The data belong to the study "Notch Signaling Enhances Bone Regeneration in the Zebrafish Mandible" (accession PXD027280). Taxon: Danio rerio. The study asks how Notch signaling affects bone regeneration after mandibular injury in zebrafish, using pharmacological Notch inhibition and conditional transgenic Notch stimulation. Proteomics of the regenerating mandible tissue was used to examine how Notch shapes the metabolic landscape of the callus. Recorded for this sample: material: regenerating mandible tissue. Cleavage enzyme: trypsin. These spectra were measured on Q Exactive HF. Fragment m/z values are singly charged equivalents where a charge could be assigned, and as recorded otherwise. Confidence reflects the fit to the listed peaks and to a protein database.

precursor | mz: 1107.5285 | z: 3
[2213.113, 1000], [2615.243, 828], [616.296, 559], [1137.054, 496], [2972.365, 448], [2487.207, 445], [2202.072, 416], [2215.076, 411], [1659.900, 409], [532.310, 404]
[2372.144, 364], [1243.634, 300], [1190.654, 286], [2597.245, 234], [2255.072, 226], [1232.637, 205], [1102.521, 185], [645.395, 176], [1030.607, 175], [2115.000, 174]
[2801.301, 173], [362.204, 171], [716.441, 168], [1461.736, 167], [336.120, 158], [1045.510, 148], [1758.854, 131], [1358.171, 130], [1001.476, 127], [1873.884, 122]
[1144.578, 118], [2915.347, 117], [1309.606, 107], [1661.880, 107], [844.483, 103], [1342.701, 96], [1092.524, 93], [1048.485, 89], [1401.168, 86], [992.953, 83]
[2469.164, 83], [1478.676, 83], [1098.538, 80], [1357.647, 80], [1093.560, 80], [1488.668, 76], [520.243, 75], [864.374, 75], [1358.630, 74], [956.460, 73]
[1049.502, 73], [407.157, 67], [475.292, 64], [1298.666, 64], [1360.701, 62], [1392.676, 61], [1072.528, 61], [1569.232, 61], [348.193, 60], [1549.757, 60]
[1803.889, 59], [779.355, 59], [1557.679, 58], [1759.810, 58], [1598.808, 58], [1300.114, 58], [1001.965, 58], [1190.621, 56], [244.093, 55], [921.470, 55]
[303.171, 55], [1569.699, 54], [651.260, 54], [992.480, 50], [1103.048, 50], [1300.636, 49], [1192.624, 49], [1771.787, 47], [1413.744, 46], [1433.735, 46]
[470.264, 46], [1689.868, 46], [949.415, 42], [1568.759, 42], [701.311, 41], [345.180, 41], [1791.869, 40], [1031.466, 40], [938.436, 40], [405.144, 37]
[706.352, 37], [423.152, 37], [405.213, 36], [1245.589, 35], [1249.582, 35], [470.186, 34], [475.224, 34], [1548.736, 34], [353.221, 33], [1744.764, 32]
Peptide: LAYGDSVENVASLQDC(+57.02)HTQSDSVQALGLNTK, very high
Modified residues: carbamidomethylation on C16 | Chemical formula: C138H222N40O53S | Theoretical neutral mass: 3319.5627 Da | Error: +0.3 ppm | Intensity explained: 50% | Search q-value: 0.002 | Source protein: Thrombospondin-4-B (thbs4b, Q8JGW0) | Residues: 194-224 | Stretches of unproven order: L1-A2, E8-N9, S20-D21, S22-V23, N29-K31
Labelled peaks: y24+ (2615.243); y21++ (1137.054); y20+ (2202.072); y5+ (532.310); y22+ (2372.144); y24-H2O+ (2597.245); y21-H2O+ (2255.072); y12+ (1232.637); b11-NH3+ (1102.521); y6+ (645.395); y10+ (1030.607); y19+ (2115.000); y26+ (2801.301); y3+ (362.204); y7+ (716.441); y14+ (1461.736); internal-YGD (336.120); y16+ (1758.854); y18++ (1001.476); y17+ (1873.884); y8+ (844.483); y13-H2O+ (1342.701); y20-H2O++ (1092.524); b10+ (1048.485); y26++ (1401.168); y18-NH3++ (992.953); y23-NH3+ (2469.164); y28-NH3++ (1478.676); y25++ (1357.647); b5+ (520.243); y19-NH3++ (1049.502); internal-AYGD (407.157); y4+ (475.292); y13+ (1360.701); y26-NH3++ (1392.676); b3+ (348.193); y15+ (1598.808); internal-EN (244.093); y18-H2O++ (992.480); b9+ (949.415); y29++ (1568.759); y3-NH3+ (345.180); b10-NH3+ (1031.466); b7+ (706.352); internal-YGDS (423.152); b4+ (405.213)